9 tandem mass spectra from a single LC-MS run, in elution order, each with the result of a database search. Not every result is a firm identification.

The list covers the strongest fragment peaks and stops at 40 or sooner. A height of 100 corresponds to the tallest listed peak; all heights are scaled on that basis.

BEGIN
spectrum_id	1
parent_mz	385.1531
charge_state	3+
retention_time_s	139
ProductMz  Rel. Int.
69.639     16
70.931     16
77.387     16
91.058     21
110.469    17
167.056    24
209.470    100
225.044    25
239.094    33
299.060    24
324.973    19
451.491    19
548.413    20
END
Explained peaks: none
First choice: SC[+57.0215]QTDDNWK [toss-up, 45%]; or other [toss-up, 55%]

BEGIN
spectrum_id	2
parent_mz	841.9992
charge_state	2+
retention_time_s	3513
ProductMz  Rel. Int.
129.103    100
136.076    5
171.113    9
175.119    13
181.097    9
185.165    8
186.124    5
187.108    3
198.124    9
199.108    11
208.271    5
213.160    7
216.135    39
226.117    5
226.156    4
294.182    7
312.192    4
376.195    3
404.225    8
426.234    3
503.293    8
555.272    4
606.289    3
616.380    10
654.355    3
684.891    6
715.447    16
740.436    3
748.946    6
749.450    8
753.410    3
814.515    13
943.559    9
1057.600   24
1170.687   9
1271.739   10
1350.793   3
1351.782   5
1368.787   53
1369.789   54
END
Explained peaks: none
First choice: unassigned

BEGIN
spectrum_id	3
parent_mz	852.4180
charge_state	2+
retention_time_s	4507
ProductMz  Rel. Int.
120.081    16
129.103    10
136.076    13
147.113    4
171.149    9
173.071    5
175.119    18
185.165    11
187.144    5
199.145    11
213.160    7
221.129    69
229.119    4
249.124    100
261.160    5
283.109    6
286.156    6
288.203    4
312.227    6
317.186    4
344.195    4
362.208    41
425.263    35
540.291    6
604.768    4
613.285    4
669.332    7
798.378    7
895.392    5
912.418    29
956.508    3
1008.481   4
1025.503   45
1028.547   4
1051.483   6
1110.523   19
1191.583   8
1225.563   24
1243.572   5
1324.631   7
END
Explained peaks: none
First choice: no peptide assigned

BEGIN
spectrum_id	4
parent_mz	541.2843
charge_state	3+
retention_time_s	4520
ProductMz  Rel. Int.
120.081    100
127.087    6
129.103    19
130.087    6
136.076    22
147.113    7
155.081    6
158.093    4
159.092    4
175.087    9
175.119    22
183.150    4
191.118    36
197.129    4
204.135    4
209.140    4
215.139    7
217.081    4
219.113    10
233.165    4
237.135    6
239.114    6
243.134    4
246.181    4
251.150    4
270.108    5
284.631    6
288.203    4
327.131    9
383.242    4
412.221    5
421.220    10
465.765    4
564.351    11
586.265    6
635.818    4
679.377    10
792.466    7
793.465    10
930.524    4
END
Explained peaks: none
First choice: no peptide assigned

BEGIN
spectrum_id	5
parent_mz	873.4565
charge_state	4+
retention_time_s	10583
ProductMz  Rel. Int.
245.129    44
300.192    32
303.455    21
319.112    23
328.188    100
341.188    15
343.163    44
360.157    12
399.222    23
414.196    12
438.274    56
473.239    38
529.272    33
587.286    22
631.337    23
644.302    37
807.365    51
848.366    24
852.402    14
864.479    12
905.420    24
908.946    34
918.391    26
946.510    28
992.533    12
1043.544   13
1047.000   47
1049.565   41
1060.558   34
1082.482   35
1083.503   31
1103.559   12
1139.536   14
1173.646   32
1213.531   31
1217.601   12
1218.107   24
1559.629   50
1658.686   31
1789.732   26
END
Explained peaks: none
First choice: no reliable match

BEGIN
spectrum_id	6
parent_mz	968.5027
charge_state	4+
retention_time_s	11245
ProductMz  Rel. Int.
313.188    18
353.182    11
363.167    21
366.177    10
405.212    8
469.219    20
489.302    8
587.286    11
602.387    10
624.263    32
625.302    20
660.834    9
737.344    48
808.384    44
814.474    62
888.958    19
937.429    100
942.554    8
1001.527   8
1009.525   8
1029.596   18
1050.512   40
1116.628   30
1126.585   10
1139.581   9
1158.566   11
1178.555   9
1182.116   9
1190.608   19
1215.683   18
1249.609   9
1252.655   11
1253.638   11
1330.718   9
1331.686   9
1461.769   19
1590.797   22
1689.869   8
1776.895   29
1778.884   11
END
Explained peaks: none
First choice: unknown

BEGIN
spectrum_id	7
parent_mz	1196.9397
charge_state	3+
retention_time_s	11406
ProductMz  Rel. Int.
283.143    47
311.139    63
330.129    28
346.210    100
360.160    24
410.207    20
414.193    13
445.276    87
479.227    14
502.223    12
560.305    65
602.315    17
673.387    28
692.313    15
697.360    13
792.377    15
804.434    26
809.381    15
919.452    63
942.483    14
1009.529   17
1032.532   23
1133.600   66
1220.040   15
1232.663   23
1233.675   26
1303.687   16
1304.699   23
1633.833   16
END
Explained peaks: none
First choice: no reliable match

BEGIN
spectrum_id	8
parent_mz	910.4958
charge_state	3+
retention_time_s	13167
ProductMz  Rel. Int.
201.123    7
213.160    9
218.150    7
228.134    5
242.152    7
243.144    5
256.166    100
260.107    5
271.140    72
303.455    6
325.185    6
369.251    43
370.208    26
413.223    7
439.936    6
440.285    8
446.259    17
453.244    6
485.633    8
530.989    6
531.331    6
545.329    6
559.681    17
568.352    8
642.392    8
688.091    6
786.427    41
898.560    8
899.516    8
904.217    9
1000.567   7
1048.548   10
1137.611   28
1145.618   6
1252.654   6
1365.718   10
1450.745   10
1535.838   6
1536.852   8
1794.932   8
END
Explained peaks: none
First choice: none found

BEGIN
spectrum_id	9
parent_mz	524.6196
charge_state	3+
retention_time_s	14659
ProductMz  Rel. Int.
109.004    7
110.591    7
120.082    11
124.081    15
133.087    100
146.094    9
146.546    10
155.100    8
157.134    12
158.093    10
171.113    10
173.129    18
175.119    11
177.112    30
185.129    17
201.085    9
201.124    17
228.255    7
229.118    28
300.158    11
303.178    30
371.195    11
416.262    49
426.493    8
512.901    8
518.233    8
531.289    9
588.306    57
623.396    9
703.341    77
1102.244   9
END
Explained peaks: none
First choice: unknown

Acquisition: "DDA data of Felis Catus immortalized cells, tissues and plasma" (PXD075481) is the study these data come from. organism=Felis catus. Sample conditions: material: brain tissue; health: healthy. The digest was prepared with trypsin. Fragmentation: HCD; instrument: Q Exactive HF.